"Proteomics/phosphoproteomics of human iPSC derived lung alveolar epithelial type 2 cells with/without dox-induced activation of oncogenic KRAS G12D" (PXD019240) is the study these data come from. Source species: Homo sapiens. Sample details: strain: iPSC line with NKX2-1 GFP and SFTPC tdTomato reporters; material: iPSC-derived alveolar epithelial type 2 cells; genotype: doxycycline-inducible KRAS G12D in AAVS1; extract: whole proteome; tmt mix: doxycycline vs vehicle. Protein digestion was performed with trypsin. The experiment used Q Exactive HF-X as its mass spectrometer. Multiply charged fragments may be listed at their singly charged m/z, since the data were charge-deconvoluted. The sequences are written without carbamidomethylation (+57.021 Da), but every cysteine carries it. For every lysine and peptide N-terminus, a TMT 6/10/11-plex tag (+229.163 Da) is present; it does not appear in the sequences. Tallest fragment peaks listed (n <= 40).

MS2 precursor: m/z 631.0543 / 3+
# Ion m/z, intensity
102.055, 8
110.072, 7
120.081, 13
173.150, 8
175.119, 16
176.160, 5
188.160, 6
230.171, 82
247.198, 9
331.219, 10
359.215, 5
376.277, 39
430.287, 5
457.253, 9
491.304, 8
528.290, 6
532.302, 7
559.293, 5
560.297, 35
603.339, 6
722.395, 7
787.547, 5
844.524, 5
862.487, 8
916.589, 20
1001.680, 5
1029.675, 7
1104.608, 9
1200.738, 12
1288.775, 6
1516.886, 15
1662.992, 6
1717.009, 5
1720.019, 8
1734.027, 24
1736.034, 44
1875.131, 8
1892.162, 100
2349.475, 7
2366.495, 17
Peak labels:
376.28,y1
491.30,y2
862.49,y6
1104.61,y8
331.22,b1
430.29,b2
787.55,b3
916.59,b4
1029.68,b5
1200.74,b7
1001.68,a5
102.06,Imm-E
230.17,intact tag
What it could be:
* TVKELGNSLDK (prob. 99%)
Molecular formula: C75[13C]12H150N17[15N]3O25; Calculated mass: 1890.1395 Da; Precursor mass error: +0.8 ppm; Bonds covered: 8 of 10; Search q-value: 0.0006; Taxon: Homo sapiens